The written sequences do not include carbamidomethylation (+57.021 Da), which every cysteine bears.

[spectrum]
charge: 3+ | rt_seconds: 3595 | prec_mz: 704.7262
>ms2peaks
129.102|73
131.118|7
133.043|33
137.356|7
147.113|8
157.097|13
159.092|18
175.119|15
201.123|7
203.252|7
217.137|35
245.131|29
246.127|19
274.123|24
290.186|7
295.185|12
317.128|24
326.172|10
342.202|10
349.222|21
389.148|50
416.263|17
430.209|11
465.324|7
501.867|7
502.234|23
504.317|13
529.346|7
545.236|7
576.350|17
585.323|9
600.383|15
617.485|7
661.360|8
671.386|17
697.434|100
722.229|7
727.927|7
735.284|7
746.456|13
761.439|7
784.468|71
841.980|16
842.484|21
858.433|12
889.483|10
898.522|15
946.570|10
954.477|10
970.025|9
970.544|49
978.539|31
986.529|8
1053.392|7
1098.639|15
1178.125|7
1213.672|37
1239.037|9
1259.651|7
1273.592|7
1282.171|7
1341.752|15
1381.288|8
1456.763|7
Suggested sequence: (+43.01)-ICLDILKDKWSPALQIR [0.99]
Precursor error: +0.3 ppm | Bonds covered: 15 of 16 | Source protein: Ubiquitin-conjugating enzyme E2 N (UBE2N, P61088) | Neutral mass: 2111.157 Da | Stretches of unproven order: Q15-I16
Labelled peaks:
  175.12 y1
  416.26 y3
  529.35 y4
  600.38 y5
  697.43 y6
  349.22 y6++
  784.47 y7
  970.54 y8
  1098.64 y9
  1213.67 y10
  1341.75 y11
  671.39 y11++
  727.93 y12++
  841.98 y14++
  898.52 y15++
  978.54 y16++
  157.10 b1
  317.13 b2
  430.21 b3
  545.24 b4
  970.03 y16-NH3++
  129.10 a1
  246.13 internal-CL-CO
  274.12 internal-CL
  342.20 internal-LDI
  389.15 internal-CLD
  502.23 internal-CLDI
  133.04 imm(C(cam))
  159.09 imm(W)
  842.48 y14++ isotope

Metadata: Source organism: Homo sapiens. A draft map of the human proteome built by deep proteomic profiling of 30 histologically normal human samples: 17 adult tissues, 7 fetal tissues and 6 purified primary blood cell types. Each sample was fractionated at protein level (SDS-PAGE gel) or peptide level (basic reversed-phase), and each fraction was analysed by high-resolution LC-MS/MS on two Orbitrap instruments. Sample conditions: clinical group: histologically normal; time: fetal; material: testis; extract: basic reversed-phase peptide fractionation; method: basic reversed-phase fractionation, LTQ Orbitrap Elite; fraction: 02. The digestion used trypsin. Fragmented using HCD.